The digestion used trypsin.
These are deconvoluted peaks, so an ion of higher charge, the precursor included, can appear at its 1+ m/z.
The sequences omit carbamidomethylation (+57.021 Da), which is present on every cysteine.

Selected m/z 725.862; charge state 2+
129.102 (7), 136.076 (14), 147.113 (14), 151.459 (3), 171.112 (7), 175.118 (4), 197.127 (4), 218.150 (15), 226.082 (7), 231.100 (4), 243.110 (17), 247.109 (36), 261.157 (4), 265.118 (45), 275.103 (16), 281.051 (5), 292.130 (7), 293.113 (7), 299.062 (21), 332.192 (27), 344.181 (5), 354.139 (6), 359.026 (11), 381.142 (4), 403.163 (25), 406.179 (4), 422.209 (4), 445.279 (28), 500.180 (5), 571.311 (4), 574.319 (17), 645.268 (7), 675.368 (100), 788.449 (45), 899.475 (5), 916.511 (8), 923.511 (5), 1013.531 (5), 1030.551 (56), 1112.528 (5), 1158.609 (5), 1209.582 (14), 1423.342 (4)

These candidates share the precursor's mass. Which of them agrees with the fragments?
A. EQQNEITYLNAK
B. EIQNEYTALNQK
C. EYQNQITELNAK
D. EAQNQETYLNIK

Selected: C, EYQNQITELNAK.

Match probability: 0.99
Fragment assignments: 675.368: y6, 1030.551: y9, 788.449: y7, 265.118: a2, 445.279: y4, 332.192: y3, 403.163: b3-H2O, 574.319: y5, 243.110: int. QN, 275.103: b2-H2O, 218.150: y2, 136.076: imm. Y, 147.113: y1, 916.511: y8, 293.113: b2, 645.268: b5-H2O, 129.102: y1-H2O, 292.130: int. YQ, 1158.609: y10, 1013.531: y9-NH3, 344.181: int. ITE, 899.475: y8-NH3, 231.100: int. TE